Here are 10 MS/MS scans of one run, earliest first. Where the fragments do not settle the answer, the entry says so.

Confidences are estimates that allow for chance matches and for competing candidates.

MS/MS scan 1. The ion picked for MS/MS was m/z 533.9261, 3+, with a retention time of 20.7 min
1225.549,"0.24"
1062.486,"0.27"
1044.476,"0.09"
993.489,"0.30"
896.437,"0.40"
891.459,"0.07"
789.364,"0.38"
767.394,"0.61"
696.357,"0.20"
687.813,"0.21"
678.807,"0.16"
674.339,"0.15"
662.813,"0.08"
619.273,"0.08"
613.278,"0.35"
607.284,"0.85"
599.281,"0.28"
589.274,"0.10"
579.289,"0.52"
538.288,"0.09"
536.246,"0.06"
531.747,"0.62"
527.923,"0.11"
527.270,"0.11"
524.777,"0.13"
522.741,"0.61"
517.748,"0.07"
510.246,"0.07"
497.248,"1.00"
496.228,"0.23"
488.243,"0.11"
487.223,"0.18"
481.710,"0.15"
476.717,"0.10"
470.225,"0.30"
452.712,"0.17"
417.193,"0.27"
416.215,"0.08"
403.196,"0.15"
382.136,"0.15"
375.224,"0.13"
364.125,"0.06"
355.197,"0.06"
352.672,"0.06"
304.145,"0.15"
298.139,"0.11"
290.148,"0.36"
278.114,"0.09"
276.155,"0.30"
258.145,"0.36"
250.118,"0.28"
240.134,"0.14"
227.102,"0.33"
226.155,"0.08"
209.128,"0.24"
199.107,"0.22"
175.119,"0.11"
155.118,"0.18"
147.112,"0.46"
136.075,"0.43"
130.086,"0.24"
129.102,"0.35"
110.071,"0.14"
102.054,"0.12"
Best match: (+26.02)-AKEDHPEASAYVEK
ID confidence: very likely
PTMs: an acetaldehyde adduct on the N-terminus
Assigned peaks: y1 at 147.112, y2 at 276.155, y3 at 375.224, y4 at 538.288, y6 at 696.357, y7 at 767.394, y8 at 896.437, y9 at 993.489, y9++ at 497.248, y12++ at 687.813, b2 at 226.155, b3 at 355.197, b4 at 470.225, b5 at 607.284, b5++ at 304.145, b6++ at 352.672, b7++ at 417.193, b8++ at 452.712, b9++ at 496.228, b10 at 1062.486, b10++ at 531.747, b11 at 1225.549, b11++ at 613.278, b12++ at 662.813, y1-H2O at 129.102, y1-NH3 at 130.086, y2-H2O at 258.145, y9-H2O++ at 488.243, y12-H2O++ at 678.807, b2-NH3 at 209.128, b4-NH3++ at 227.102, b5-H2O at 589.274, b9-H2O++ at 487.223, b10-H2O at 1044.476, b10-H2O++ at 522.741, a5 at 579.289, prec-H2O+++ at 527.923, PEA internal at 298.139, EDH-H2O internal at 364.125, EDH internal at 382.136, PEASAY internal at 619.273, imm E at 102.054, imm H at 110.071, imm Y at 136.075

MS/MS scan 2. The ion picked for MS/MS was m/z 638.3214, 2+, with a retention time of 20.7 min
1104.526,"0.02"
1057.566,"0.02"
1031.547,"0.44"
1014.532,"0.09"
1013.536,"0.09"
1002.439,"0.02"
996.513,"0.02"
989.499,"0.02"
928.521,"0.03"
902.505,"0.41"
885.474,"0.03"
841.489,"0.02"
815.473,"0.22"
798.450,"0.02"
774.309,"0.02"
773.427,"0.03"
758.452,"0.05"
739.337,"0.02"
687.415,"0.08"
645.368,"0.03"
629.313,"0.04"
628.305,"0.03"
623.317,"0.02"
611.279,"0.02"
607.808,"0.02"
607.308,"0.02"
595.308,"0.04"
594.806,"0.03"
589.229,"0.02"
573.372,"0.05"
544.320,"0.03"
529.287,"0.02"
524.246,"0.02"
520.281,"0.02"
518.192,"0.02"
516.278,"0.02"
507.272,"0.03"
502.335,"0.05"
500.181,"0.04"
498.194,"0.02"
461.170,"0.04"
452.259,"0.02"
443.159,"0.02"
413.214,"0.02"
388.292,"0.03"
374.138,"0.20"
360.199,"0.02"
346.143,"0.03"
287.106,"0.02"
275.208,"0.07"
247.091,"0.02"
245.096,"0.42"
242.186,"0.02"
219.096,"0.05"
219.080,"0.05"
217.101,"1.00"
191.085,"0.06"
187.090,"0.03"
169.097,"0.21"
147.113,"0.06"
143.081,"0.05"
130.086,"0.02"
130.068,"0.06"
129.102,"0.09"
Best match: (+26.02)-SMESGANANLKK
ID confidence: long shot
Assigned peaks: y1 at 147.113, y2 at 275.208, y3 at 388.292, y4 at 502.335, y5 at 573.372, y6 at 687.415, y7 at 758.452, y8 at 815.473, y9 at 902.505, y10 at 1031.547, y10++ at 516.278, b2 at 245.096, b3 at 374.138, b4 at 461.170, b5 at 518.192, b6 at 589.229, b8 at 774.309, y1-H2O at 129.102, y1-NH3 at 130.086, y8-NH3 at 798.450, y9-NH3 at 885.474, y10-H2O at 1013.536, y10-H2O++ at 507.272, b4-H2O at 443.159, b5-H2O at 500.181, a2 at 217.101, a3 at 346.143, prec-H2O++ at 629.313, LK internal at 242.186, NANL internal at 413.214, y10-H2O M+1 at 1014.532

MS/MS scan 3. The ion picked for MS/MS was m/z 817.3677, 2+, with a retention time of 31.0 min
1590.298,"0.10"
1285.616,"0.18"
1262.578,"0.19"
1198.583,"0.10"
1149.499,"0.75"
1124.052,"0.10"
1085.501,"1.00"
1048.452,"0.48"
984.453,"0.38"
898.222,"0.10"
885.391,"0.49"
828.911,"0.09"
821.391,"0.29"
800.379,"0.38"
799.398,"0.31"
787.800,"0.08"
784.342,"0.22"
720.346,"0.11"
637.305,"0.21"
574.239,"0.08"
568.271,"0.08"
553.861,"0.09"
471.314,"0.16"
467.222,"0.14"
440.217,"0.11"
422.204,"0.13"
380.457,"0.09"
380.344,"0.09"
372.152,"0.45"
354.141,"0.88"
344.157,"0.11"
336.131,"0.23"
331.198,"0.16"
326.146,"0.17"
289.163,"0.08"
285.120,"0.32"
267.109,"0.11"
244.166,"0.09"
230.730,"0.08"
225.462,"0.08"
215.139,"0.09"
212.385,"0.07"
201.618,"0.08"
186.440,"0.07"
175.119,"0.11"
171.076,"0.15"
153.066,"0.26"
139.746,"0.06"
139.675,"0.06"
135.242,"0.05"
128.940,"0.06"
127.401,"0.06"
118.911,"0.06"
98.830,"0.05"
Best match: (+42.01)-AGNSITYTM(+15.99)SNFNR
ID confidence: very likely
PTMs: acetylation on the N-terminus and oxidation on M9
Elemental formula: C68H104N20O25S
Assigned peaks: y1 at 175.119, y2 at 289.163, y5 at 637.305, y6 at 784.342, y7 at 885.391, y8 at 1048.452, y9 at 1149.499, y10 at 1262.578, b2 at 171.076, b3 at 285.120, b4 at 372.152, y6-CH4SO at 720.346, y7-CH4SO at 821.391, y8-CH4SO at 984.453, y9-CH4SO at 1085.501, y10-CH4SO at 1198.583, y11-CH4SO at 1285.616, b2-H2O at 153.066, b3-H2O at 267.109, b4-H2O at 354.141, b5-H2O at 467.222, b6-H2O at 568.271, a4 at 344.157, IT internal at 215.139

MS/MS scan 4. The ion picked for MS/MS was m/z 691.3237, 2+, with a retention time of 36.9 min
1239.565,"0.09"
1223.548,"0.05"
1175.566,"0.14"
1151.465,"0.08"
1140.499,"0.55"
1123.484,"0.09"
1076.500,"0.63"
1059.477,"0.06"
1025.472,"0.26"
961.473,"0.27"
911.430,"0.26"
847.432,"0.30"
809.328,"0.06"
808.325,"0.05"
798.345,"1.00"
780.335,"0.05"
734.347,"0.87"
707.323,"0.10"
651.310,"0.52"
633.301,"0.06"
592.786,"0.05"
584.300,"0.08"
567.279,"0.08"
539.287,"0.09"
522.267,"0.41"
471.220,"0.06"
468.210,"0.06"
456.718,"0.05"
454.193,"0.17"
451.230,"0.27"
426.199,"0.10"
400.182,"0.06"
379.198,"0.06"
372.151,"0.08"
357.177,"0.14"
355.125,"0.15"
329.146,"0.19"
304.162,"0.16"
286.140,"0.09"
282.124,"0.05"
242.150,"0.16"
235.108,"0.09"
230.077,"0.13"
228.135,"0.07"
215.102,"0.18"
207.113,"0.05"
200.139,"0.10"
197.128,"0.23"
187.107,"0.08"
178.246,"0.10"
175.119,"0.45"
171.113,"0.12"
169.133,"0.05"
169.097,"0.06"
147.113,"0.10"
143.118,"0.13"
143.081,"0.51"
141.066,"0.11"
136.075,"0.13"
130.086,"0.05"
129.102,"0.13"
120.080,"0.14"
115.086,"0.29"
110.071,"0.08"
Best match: AAVS(+27.99)NIM(+15.99)EAFER
ID confidence: very likely
PTMs: formylation on S4 and oxidation on M7
Elemental formula: C58H92N16O21S
Assigned peaks: y1 at 175.119, y2 at 304.162, y3 at 451.230, y4 at 522.267, y5 at 651.310, y6 at 798.345, y7 at 911.430, y8 at 1025.472, y9 at 1140.499, y10 at 1239.565, b2 at 143.081, b3 at 242.150, b4 at 357.177, b5 at 471.220, b6 at 584.300, y5-H2O at 633.301, y6-CH4SO at 734.347, y6-H2O at 780.335, y7-CH4SO at 847.432, y8-CH4SO at 961.473, y9-CH4SO at 1076.500, y10-CH4SO at 1175.566, b5-NH3 at 454.193, b6-NH3 at 567.279, a2 at 115.086, AV-CO internal at 143.118, AV internal at 171.113, VS(+27.99)-CO internal at 187.107, NI-CO internal at 200.139, VS(+27.99) internal at 215.102, NI internal at 228.135, S(+27.99)N internal at 230.077, AVS(+27.99) internal at 286.140, VS(+27.99)N internal at 329.146, AVS(+27.99)N internal at 400.182, imm F at 120.080

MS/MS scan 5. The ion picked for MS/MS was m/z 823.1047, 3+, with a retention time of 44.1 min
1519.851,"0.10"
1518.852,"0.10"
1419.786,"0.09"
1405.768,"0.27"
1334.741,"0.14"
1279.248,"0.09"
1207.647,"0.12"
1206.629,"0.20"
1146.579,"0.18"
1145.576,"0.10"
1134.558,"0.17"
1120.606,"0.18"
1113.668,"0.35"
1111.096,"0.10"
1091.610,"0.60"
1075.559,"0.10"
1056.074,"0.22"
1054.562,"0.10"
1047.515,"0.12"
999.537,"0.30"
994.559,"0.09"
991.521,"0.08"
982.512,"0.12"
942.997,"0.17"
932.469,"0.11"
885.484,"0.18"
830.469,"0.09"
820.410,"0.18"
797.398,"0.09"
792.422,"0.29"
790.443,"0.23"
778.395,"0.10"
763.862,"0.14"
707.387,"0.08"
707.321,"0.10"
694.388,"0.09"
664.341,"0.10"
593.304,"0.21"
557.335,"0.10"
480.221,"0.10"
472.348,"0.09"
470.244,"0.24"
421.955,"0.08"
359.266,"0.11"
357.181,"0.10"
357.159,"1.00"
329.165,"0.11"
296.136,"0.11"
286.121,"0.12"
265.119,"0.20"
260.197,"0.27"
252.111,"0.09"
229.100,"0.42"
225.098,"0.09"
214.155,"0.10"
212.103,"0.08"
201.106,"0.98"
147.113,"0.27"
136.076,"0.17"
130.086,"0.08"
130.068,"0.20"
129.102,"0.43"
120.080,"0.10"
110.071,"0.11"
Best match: (+26.02)-AMQIIDNHLAKDPNSYSALVLK
ID confidence: very likely
PTMs: an acetaldehyde adduct on the N-terminus
Assigned peaks: y1 at 147.113, y2 at 260.197, y3 at 359.266, y4 at 472.348, y9 at 994.559, y10 at 1091.610, y11 at 1206.629, y12 at 1334.741, y13 at 1405.768, y14 at 1518.852, y16++ at 885.484, y17++ at 942.997, y18++ at 999.537, y19++ at 1056.074, b2 at 229.100, b3 at 357.159, b4 at 470.244, y1-H2O at 129.102, y1-NH3 at 130.086, y13-H2O++ at 694.388, y20-H2O++ at 1111.096, a2 at 201.106, a3 at 329.165, PN internal at 212.103, NH internal at 252.111, IDNH internal at 480.221, imm H at 110.071, imm Y at 136.076, y14 M+1 at 1519.851

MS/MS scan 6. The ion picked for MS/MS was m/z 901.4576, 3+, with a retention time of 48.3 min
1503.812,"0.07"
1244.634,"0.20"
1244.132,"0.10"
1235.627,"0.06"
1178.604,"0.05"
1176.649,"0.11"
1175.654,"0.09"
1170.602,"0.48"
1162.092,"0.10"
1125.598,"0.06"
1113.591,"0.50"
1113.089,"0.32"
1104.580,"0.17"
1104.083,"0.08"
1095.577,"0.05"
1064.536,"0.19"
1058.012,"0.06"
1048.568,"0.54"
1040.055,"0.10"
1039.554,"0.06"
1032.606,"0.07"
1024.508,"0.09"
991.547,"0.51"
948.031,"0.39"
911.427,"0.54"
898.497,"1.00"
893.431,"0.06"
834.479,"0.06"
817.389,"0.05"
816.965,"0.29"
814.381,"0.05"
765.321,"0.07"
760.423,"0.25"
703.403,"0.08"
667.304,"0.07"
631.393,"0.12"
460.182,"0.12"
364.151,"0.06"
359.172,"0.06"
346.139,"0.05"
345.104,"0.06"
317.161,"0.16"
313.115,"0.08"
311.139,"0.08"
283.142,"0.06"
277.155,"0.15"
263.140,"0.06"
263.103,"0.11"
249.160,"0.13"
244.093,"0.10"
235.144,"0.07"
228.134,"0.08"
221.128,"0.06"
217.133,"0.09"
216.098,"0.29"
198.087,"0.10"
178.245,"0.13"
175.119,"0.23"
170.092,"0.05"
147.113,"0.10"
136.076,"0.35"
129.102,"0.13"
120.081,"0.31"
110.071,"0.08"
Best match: GGTFDENSVYINNVE(+14.02)VYRPFLVR
ID confidence: very likely
PTMs: methylation on E15
Elemental formula: C123H184N32O37
Assigned peaks: y1 at 175.119, y5 at 631.393, y11++ at 703.403, y12++ at 760.423, y13++ at 816.965, y14++ at 898.497, y15++ at 948.031, y16++ at 991.547, y17++ at 1048.568, y18++ at 1113.089, y19++ at 1170.602, y20++ at 1244.132, b3 at 216.098, y8-NH3 at 1032.606, y9-NH3 at 1175.654, y17-H2O++ at 1039.554, y17-NH3++ at 1040.055, y18-H2O++ at 1104.083, y18-NH3++ at 1104.580, y19-NH3++ at 1162.092, y20-NH3++ at 1235.627, b3-H2O at 198.087, b5-H2O at 460.182, IN internal at 228.134, VY-CO internal at 235.144, EN internal at 244.093, YI-CO internal at 249.160, FD internal at 263.103, VY internal at 263.140, YI internal at 277.155, TFD-H2O internal at 346.139, TFD internal at 364.151, imm F at 120.081, imm Y at 136.076, y18++ M+1 at 1113.591, y9-NH3 M+1 at 1176.649, y20++ M+1 at 1244.634

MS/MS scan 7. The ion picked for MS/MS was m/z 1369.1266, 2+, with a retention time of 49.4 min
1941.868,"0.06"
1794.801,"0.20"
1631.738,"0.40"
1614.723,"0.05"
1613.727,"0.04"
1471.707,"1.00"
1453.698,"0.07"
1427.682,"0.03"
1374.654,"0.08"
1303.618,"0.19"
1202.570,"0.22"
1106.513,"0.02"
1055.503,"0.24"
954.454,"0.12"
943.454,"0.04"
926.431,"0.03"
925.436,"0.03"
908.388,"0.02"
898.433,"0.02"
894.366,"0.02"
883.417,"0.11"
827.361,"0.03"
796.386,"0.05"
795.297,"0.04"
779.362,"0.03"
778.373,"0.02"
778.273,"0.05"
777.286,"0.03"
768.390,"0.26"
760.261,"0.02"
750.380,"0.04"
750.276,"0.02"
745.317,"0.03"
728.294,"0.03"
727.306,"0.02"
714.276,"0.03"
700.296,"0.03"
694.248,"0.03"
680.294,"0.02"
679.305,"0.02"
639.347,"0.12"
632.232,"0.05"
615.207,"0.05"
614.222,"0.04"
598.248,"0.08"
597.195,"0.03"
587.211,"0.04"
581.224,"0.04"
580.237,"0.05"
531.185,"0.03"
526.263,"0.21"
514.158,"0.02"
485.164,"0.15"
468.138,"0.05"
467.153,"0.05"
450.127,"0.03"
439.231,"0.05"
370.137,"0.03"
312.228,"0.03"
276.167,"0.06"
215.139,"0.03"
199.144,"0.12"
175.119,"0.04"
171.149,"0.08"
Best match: VVLTD(-18.01)GNDFYC(+57.02)PATFTADEISYTR
ID confidence: long shot
Also possible: VVLTDGND(-18.01)FYC(+57.02)PATFTADEISYTR (long shot); VVLT(-18.01)DGNDFYC(+57.02)PATFTADEISYTR (long shot)
Assigned peaks under the best match: y1 at 175.119, y2 at 276.167, y3 at 439.231, y4 at 526.263, y5 at 639.347, y6 at 768.390, y7 at 883.417, y8 at 954.454, y9 at 1055.503, y10 at 1202.570, y11 at 1303.618, y12 at 1374.654, y13 at 1471.707, y14 at 1631.738, y15 at 1794.801, y16 at 1941.868, b2 at 199.144, b3 at 312.228, b8 at 796.386, b9 at 943.454, b10 at 1106.513, y6-H2O at 750.380, y13-H2O at 1453.698, y14-H2O at 1613.727, y14-NH3 at 1614.723, b8-H2O at 778.373, b8-NH3 at 779.362, b9-H2O at 925.436, b9-NH3 at 926.431, a2 at 171.149, LT internal at 215.139, TD(-18.01)GN internal at 370.137

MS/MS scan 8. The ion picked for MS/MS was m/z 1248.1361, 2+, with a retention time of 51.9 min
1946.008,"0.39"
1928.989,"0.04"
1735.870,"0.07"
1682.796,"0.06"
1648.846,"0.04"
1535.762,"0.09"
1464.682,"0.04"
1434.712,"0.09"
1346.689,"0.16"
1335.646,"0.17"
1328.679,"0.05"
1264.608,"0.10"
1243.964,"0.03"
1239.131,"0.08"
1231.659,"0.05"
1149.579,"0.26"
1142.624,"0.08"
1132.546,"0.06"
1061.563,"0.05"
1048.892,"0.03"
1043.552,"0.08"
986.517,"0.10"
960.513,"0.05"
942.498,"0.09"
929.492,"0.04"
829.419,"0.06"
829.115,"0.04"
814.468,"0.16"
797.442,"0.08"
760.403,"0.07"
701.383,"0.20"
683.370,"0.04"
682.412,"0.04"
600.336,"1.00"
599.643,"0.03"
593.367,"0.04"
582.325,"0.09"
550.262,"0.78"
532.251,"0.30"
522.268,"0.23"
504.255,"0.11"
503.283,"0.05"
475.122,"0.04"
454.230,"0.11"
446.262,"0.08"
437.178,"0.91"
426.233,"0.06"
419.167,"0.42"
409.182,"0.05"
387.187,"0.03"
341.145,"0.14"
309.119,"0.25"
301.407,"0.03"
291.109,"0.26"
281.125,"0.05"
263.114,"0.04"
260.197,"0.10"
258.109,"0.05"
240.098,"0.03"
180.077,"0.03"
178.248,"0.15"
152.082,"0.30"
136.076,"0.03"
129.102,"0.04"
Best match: (+42.01)-HEQIPLSLTVADYGDLTPGGELK
ID confidence: very likely
PTMs: acetylation on the N-terminus
Elemental formula: C111H175N27O38
Assigned peaks: y2 at 260.197, y4 at 446.262, y5 at 503.283, y6 at 600.336, y7 at 701.383, y8 at 814.468, y9 at 929.492, y10 at 986.517, y11 at 1149.579, y12 at 1264.608, y13 at 1335.646, y14 at 1434.712, y15 at 1535.762, y16 at 1648.846, y17 at 1735.870, y19 at 1946.008, b1 at 180.077, b2 at 309.119, b3 at 437.178, b4 at 550.262, b6 at 760.403, b8 at 960.513, b9 at 1061.563, b11 at 1231.659, b12 at 1346.689, y1-H2O at 129.102, y6-H2O at 582.325, y7-H2O at 683.370, y8-NH3 at 797.442, y11-NH3 at 1132.546, y19-NH3 at 1928.989, b2-H2O at 291.109, b3-H2O at 419.167, b4-H2O at 532.251, b7-H2O at 829.419, b8-H2O at 942.498, b9-H2O at 1043.552, b10-H2O at 1142.624, b12-H2O at 1328.679, a1 at 152.082, a2 at 281.125, a3 at 409.182, a4 at 522.268, prec-H2O++ at 1239.131, EQ-H2O internal at 240.098, EQ internal at 258.109, PGGE internal at 341.145, TVAD internal at 387.187, PGGEL internal at 454.230, imm Y at 136.076

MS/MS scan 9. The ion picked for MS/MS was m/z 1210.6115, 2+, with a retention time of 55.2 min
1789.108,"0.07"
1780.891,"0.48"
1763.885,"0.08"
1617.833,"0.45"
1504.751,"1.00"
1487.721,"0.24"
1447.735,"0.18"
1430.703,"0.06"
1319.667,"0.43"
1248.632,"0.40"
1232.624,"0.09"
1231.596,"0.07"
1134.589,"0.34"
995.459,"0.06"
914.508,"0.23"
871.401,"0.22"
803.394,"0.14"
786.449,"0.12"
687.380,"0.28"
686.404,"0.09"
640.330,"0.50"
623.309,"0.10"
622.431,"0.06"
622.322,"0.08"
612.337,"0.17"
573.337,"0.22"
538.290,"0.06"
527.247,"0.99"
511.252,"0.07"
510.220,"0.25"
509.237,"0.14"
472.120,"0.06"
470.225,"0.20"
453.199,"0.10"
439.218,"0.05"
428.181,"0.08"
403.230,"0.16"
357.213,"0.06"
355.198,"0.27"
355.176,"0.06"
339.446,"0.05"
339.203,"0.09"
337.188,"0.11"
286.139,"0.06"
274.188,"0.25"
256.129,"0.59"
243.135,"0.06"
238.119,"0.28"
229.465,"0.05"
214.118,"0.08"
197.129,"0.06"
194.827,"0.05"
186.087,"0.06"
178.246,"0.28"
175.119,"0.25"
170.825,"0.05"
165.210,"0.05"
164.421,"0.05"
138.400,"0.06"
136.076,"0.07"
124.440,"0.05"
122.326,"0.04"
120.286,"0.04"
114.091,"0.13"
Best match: (+42.01)-VNVDGIYLGQANGYQVNGLEVR
ID confidence: likely
Assigned peaks: y1 at 175.119, y2 at 274.188, y3 at 403.230, y5 at 573.337, y6 at 687.380, y7 at 786.449, y8 at 914.508, y10 at 1134.589, y11 at 1248.632, y12 at 1319.667, y13 at 1447.735, y14 at 1504.751, y15 at 1617.833, y16 at 1780.891, b2 at 256.129, b3 at 355.198, b4 at 470.225, b5 at 527.247, b6 at 640.330, b7 at 803.394, y11-NH3 at 1231.596, y13-NH3 at 1430.703, y14-NH3 at 1487.721, y16-NH3 at 1763.885, b2-H2O at 238.119, b3-H2O at 337.188, b4-NH3 at 453.199, b5-H2O at 509.237, b5-NH3 at 510.220, b6-H2O at 622.322, b6-NH3 at 623.309, a1 at 114.091, a6 at 612.337, GQ internal at 186.087, NV internal at 214.118, LE internal at 243.135, DGI internal at 286.139, imm Y at 136.076

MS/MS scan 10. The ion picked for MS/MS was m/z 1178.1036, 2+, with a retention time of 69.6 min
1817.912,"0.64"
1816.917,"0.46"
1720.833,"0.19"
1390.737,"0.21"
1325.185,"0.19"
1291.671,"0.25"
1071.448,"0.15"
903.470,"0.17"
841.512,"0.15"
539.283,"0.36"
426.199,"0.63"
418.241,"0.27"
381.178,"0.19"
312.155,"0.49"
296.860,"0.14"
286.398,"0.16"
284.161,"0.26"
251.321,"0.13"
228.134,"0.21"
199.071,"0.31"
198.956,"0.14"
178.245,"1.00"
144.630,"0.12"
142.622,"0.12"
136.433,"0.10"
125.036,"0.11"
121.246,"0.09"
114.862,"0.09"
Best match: (+26.02)-DGLNIPDDVVQFIAQTANGSVR
ID confidence: toss-up
Assigned peaks: y4 at 418.241, y9 at 903.470, y12 at 1291.671, y13 at 1390.737, y17 at 1816.917, b2 at 199.071, b3 at 312.155, b4 at 426.199, b5 at 539.283, a3 at 284.161, LN internal at 228.134, y17 M+1 at 1817.912

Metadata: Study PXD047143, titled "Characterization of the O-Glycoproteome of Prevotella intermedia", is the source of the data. Sample from Prevotella intermedia ATCC 25611 = DSM 20706. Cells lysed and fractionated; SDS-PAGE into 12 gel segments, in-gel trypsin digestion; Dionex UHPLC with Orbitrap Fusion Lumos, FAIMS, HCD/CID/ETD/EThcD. The sample: strain: ATCC 25611. Digestion: trypsin. Mass spectrometer used: Orbitrap Fusion Lumos.